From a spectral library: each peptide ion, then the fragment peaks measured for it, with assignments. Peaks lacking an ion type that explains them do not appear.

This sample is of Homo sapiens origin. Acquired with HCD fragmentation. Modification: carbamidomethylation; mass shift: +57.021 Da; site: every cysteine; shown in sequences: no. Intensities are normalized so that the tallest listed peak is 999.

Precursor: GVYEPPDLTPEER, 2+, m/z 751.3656
129.103	70	a2
136.076	403	Y immonium
157.097	44	b2
175.119	53	y1
213.087	34	int PD
265.118	56	int YE-CO
293.113	266	int YE
304.162	112	y2
310.138	16	int PPD
320.161	175	b3
390.167	15	int YEP
421.209	56	y7-H2O^2
449.202	46	b4
478.737	101	y8^2
524.271	33	int PPDLT
527.266	999	y9^2
530.258	163	y4
631.304	76	y5
744.390	111	y6
859.418	70	y7
956.472	187	y8
1053.524	639	y9
1182.560	34	y10
1183.556	35	y10 13C
Assignment confidence: confident

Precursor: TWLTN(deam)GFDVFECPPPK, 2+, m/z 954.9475
147.113	149	y1
159.092	67	W immonium
244.165	68	y2
260.140	566	a2
288.134	999	b2
341.218	272	y3
401.217	65	b3
438.272	735	y4
598.310	159	y5
727.346	136	y6
754.840	81	y13^2
874.411	305	y7
973.479	213	y8
1088.498	143	y9
1235.588	78	y10
1292.609	176	y11
1407.623	332	y12
1508.682	400	y13
1621.752	184	y14
Assignment confidence: confident

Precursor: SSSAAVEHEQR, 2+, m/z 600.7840
110.072	124	H immonium
131.083	69	int SA-CO
147.077	195	a2
157.061	144	b2-H2O
159.077	126	int SA
175.072	243	b2
175.119	218	y1
212.104	60	int SAA-H2O
230.114	167	int SAA
244.093	517	b3-H2O
262.104	118	b3
267.111	59	int EH
303.178	427	y2
315.130	378	b4-H2O
317.147	66	int SSAA
329.184	51	int SAAV
333.142	121	b4
341.148	58	y5-NH3^2
376.185	75	a5
386.167	239	b5-H2O
404.178	251	b5
432.221	243	y3
569.280	662	y4
680.314	126	y5-H2O
698.323	999	y5
797.391	869	y6
868.429	780	y7
939.465	302	y8
1026.491	299	y9
Assignment confidence: confident

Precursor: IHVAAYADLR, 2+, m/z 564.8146
110.072	254	H immonium
136.076	112	Y immonium
175.119	125	y1
209.140	127	int HV-CO
223.156	160	a2
237.135	135	int HV
251.151	925	b2
288.204	940	y2
306.146	14	int AAY
332.210	18	b3-H2O
350.135	14	int YAD
350.220	366	b3
386.207	13	y3-NH3
403.234	17	y3
421.256	28	b4
474.265	17	y4
492.291	30	b5
508.271	199	y9^2
637.334	81	y5
708.369	211	y6
779.406	773	y7
878.474	999	y8
Assignment confidence: confident

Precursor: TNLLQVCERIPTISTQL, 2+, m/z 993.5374
101.071	101	Q immonium
199.106	44	int PT
216.097	790	b2
228.133	57	int NL
230.113	193	int TQ
242.150	236	y2-H2O
243.133	239	y2-NH3
260.160	300	y2
294.179	45	int IPT-H2O
299.134	81	int STQ-H2O
312.193	65	int IPT
317.144	82	int STQ
329.181	999	b3
344.178	44	y3-NH3
355.234	71	int LLQ
361.208	128	y3
399.225	51	int PTIS
414.271	50	a4
442.265	230	b4
448.241	143	y4
553.297	50	b5-NH3
557.781	75	b9^2
570.326	127	b5
628.328	81	int PTISTQ
652.367	46	b6-NH3
669.390	90	b6
704.372	97	b12-H2O^2
713.376	43	b12^2
759.422	402	y7
872.506	61	y8
1028.605	72	y9
1114.566	244	b9
1157.638	101	y10
1199.651	358	a10
1210.638	55	b10-NH3
1227.645	763	b10
1300.656	56	y11-NH3
1317.678	545	y11
1416.750	530	y12
1425.757	156	b12
1510.836	216	a13
1526.812	54	y13-H2O
1527.774	116	y13-NH3
1538.827	400	b13
1544.808	526	y13
1625.858	195	b14
1657.879	167	y14
1726.905	156	b15
Assignment confidence: confident